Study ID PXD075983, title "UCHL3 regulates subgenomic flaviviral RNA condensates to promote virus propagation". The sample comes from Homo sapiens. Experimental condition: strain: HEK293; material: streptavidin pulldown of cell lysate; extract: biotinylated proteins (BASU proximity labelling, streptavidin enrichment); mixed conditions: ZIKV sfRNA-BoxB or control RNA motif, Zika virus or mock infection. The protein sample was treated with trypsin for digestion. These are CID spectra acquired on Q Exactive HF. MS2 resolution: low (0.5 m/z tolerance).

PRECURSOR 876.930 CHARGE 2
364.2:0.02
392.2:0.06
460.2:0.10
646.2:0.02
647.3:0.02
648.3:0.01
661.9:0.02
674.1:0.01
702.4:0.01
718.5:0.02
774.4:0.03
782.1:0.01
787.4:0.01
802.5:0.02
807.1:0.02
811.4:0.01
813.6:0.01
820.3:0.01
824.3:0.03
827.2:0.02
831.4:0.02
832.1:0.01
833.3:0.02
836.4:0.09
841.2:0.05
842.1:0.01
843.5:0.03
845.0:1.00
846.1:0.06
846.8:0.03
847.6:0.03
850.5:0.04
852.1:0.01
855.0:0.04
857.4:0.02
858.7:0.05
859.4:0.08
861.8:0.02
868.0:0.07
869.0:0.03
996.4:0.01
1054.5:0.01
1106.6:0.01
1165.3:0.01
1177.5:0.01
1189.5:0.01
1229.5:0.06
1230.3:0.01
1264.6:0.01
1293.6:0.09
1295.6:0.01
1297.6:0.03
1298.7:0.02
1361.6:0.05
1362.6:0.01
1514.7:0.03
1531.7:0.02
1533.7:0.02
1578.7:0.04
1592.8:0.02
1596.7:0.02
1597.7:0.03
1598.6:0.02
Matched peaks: 460.2 is y4 | 1361.6 is y12 | 392.2 is b1 +[TMTpro]-S | 647.3 is b4 +PSA | 1293.6 is b9 | 1578.7 is b12 +GLD | 868.0 is precursor-H2O++ | 648.3 is b4 M+1 | 1362.6 is y12 M+1
What it could be:
1. [TMTpro]-SPSAM[Oxidation]QQQDGLDR - 0.90
Mods: a TMTpro tag on the N-terminus and oxidation on M5
Molecular formula: C64[13C]7H118N20[15N]2O27S
Protein match: TBC1 domain family member 4 (TBC1D4, O60343)
Precursor neutral mass: 1751.845 Da